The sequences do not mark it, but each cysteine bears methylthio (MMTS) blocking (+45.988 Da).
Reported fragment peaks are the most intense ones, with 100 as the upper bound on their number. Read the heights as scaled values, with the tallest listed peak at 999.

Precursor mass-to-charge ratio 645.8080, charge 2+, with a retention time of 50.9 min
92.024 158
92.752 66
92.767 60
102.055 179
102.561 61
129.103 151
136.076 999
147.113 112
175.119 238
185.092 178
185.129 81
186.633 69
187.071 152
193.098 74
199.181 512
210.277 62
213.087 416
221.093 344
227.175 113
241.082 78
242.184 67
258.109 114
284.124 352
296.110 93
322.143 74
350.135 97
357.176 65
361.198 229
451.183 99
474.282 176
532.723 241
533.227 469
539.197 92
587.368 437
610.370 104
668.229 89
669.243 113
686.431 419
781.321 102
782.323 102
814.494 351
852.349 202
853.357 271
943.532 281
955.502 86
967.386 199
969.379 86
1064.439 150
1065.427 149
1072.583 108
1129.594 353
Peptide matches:
1) LLPDALENECK: near certain
PTMs: only the fixed ones
Theoretical neutral mass: 1289.5996 Da
Mass error: +1.5 ppm
Bond coverage: 6 of 10
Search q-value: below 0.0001
Taxon: Diaphorina citri
Ions assigned:
102.055,imm E
129.103,y1-18
147.113,y1
199.181,a2
227.175,b2
296.110,y2
532.723,y9(2+)
539.197,y4
781.321,y6
782.323,y6 M+1
967.386,y8
1064.439,y9

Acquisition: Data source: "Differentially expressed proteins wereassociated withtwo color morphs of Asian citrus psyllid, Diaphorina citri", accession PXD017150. Sample: Diaphorina citri. Enzyme used for proteolysis: trypsin. Note that the instrument was Q Exactive.